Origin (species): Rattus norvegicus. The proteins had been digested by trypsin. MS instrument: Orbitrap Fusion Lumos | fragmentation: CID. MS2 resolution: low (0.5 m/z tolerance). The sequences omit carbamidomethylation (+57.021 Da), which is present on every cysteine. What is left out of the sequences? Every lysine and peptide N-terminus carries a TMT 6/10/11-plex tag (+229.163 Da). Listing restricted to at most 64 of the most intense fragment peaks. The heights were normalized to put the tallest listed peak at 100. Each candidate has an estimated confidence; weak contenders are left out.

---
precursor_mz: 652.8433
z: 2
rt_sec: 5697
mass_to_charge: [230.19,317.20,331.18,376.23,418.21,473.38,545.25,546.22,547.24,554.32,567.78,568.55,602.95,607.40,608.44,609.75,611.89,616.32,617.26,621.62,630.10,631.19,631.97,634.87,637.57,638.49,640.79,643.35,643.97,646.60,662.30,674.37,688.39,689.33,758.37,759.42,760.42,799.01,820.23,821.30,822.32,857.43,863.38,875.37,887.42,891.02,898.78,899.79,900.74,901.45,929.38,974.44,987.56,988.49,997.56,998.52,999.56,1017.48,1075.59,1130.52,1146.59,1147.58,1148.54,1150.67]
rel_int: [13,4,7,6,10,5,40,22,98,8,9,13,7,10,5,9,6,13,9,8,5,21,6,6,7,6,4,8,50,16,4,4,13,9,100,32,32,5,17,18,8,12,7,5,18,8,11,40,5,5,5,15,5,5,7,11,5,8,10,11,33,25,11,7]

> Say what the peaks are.
331.18 (b1), 418.21 (b2), 547.24 (y4), 643.35 (b4), 643.97 (p-18^2), 662.30 (y5), 758.37 (b5), 759.42 (b5 M+1), 857.43 (b6), 887.42 (y7), 974.44 (y8), 1017.48 (b7), 1130.52 (b8)

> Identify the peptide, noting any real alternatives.
TSPQDVCIR (confidence 0.99)

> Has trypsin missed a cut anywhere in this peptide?
None present.

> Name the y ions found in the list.
y4, y5, y7 and y8.